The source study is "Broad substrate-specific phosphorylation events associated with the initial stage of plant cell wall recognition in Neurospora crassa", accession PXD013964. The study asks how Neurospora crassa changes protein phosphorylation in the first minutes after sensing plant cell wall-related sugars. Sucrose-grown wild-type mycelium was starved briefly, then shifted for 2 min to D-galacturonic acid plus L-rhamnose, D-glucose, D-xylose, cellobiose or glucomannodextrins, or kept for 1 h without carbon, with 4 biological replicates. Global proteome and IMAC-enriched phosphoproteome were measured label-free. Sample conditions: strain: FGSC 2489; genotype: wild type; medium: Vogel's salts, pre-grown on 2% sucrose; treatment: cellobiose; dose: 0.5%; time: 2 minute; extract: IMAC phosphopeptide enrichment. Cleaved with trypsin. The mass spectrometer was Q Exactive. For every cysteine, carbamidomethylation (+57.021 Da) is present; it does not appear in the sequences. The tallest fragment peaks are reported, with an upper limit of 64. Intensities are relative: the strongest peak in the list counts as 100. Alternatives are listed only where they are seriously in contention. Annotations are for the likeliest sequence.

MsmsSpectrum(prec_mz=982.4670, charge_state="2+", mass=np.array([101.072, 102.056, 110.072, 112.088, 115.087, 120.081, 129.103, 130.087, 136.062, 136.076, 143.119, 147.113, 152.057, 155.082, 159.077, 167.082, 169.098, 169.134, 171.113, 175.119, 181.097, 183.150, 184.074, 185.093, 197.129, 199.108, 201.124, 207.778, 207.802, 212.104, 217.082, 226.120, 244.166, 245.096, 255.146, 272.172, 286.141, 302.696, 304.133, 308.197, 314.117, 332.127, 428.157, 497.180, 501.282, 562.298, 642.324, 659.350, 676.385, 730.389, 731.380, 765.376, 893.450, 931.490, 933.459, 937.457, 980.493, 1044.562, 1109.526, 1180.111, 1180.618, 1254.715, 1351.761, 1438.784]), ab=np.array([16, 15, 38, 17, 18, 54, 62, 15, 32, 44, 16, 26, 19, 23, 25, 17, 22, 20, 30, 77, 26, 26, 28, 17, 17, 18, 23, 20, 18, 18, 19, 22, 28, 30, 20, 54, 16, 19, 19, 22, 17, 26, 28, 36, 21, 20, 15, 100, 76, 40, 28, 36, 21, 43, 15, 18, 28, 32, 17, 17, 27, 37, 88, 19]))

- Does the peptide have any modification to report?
  Yes, it is modified: phosphorylation on S1 and oxidation on M5.

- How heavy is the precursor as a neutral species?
  1962.919 Da, obtained as 2 × (m/z − 1.00728).

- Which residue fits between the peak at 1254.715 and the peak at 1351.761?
  That is a gap of 97.046, so it matches proline (P) (residue mass 97.053).

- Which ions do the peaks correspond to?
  [(1351.761, "y13+"), (175.119, "y1+"), (676.385, "y13++"), (272.172, "y2+"), (931.490, "y9+"), (1254.715, "y12+"), (1044.562, "y10+"), (184.074, "b3-H3PO4+"), (428.157, "b5-H3PO4+"), (731.380, "y7+"), (332.127, "int. PM(ox)S"), (308.197, "int. PPI"), (501.282, "y5+"), (255.146, "y2-NH3+"), (1438.784, "y14+"), (212.104, "int. GGP"), (112.088, "imm(R-NH3)"), (314.117, "int. PM(ox)S-H2O"), (102.056, "imm(E)"), (933.459, "precursor-H3PO4++")]

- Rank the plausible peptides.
  S(ph)GGPM(ox)SPPILSLTEASAPR (fairly high)

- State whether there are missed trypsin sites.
  Zero.

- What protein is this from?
  HbrB-like protein (NCU01542, Q7RWZ2), residues 317 to 335.

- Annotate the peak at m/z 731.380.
  Peak m/z 731.380 -> y7+: the last 7 residues (TEASAPR), charge 1+.